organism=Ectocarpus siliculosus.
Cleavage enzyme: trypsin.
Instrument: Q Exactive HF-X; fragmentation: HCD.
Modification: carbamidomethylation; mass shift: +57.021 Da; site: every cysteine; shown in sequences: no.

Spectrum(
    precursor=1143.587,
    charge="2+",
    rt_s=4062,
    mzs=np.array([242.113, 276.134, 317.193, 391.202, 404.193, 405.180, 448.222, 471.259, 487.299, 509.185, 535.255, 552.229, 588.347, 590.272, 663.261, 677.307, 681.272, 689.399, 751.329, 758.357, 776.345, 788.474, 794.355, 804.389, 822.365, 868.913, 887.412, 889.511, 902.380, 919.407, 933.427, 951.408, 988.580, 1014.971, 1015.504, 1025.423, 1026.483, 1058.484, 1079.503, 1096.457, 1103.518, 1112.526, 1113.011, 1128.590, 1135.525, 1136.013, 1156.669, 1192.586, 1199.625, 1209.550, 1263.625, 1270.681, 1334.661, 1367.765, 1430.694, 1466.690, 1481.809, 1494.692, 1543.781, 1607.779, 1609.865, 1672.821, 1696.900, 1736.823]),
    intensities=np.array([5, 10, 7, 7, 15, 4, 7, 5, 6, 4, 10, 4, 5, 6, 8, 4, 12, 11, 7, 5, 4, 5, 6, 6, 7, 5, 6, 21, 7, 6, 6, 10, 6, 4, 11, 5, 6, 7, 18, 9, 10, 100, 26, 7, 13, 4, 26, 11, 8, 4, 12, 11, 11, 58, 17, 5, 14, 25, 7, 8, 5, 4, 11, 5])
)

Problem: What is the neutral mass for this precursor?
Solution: Neutral mass: 2285.159 Da; formula: (m/z − 1.00728) × 2.

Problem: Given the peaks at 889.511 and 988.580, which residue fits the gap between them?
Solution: The difference is 99.069, which corresponds to valine (V), residue mass 99.068.

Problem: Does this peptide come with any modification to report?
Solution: No, nothing to report.

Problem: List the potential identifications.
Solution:
#1 FQQWSQNPNPAVTVTTGIAAR [99%]

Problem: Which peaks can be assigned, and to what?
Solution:
317.193: y3+ +AAR
487.299: y5+ +GI
588.347: y6+ +T
689.399: y7+ +T
889.511: y9+ +TV
988.580: y10+ +V
1156.669: y12+ +PA
1367.765: y14+ +PN
1481.809: y15+ +N
1609.865: y16+ +Q
1696.900: y17+ +S
276.134: b2+ +FQ
404.193: b3+ +Q
590.272: b4+ +W
677.307: b5+ +S
919.407: b7+ +QN
902.380: b7-NH3+
1209.550: b10-H2O+
Likely also present: ATSYEEICAAIKEASESGPM(+15.99)K/2 at m/z 1144.52, with y3+ 391.202, y4+ 448.222, y5+ 535.255, b5+ 552.229, b6+ 681.272, y7+ 751.329, b7+ 794.355, y8+ 822.365, y9+ 951.408, b9+ 1025.423, y10+ 1079.503, b10+ 1096.457, y11+ 1192.586, y12+ 1263.625, y13+ 1334.661, b13+ 1466.690, y14+ 1494.692, y15+ 1607.779, y16+ 1736.823